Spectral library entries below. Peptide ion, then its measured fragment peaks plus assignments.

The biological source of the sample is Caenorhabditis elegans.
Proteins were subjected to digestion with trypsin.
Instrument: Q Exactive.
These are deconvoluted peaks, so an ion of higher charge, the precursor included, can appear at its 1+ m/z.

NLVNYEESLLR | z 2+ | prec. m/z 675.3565
175.119 16 y1+
200.139 100 a2+
228.134 48 b2+
234.124 61
248.971 6
262.118 12
311.138 8
327.206 12 b3+
366.147 6
425.180 16
427.979 6
442.540 7
473.243 13
488.321 7 y4+
617.367 10 y5+
637.378 9
715.373 13
746.402 16 y6+
779.365 10
862.438 32
909.462 11 y7+
926.447 11
993.339 7
1013.530 12
1023.505 82 y8+
1025.509 37
1089.506 14
1122.576 41 y9+
Confidence in the match: near certain, 99%

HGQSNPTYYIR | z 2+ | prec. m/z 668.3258
149.046 1
150.066 1
152.057 1
167.055 1
167.092 5 a2+
175.119 16 y1+
186.087 3 GQ internal
195.088 43 b2+
218.150 2
225.043 2
239.095 2
271.176 1 y2-NH3+
288.109 4
288.203 2 y2+
305.136 13 b3-H2O+
306.117 5 b3-NH3+
323.146 8 b3+
325.188 1
341.016 2
353.185 6
355.070 2
359.028 19
361.026 9
392.165 3 b4-H2O+
410.175 3 b4+
451.269 2 y3+
452.245 4
506.209 2 b5-H2O+
507.201 3
524.222 8 b5+
560.277 6
614.327 1 y4+
659.323 9 prec-H2O++
715.378 1 y5+
812.428 38 y6+
822.401 2
885.385 1 b8+
926.477 10 y7+
1013.503 29 y8+
1048.445 3 b9+
1124.547 5
1141.562 32 y9+
1181.567 5 y10-NH3+
1198.584 76 y10+
1300.603 13
1318.624 13
1335.642 100 prec+
Confidence in the match: near certain, 99%

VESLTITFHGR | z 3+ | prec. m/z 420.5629
143.118 3
149.023 39
155.081 4
156.531 4
157.108 2 y1-H2O+
158.092 14 y1-NH3+
159.146 2
167.972 3
169.059 2
169.132 3
173.091 5
173.128 63
175.119 45 y1+
179.097 6
183.112 3
187.144 34 LT-CO internal
199.071 5
201.123 86 a2+
215.138 10 LT internal
229.118 28 b2+
232.140 8 y2+
246.156 50
283.141 3
284.160 15 SLT-H2O internal
300.157 3 y5-H2O++
302.171 7 SLT internal
309.162 11 y5++
312.154 2
357.188 20 y6-NH3++
369.199 21 y3+
375.197 24
395.193 8
407.221 5 y7-H2O++
411.220 3 b4-H2O+
413.204 7
415.160 3
416.227 15 y7++
416.296 10
429.159 3
470.331 3
471.681 3
510.691 4
516.266 34 y4+
531.323 3
546.229 12
588.247 5
594.247 5
594.741 8
604.240 3
617.319 100 y5+
635.347 3
717.384 3
730.395 40 y6+
831.449 63 y7+
992.380 27
994.332 4
1015.554 3
1205.489 86
1276.524 55
Confidence in the match: near certain, 99%

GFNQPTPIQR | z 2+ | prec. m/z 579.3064
147.112 4
158.092 15 y1-NH3+
173.128 7
175.119 24 y1+
177.102 40 a2+
201.123 6
205.098 16 b2+
226.081 4
243.109 22 NQ internal
258.145 3
319.139 4 b3+
336.168 7
355.071 3
357.065 4
362.183 21
441.287 3
459.742 10
465.639 3
510.196 2
513.314 19 y4+
535.293 22
540.180 2
544.287 2
560.278 3
562.300 9
614.367 4 y5+
638.462 3
656.804 3
711.414 100 y6+
839.474 3 y7+
993.231 4
Confidence in the match: near certain, 99%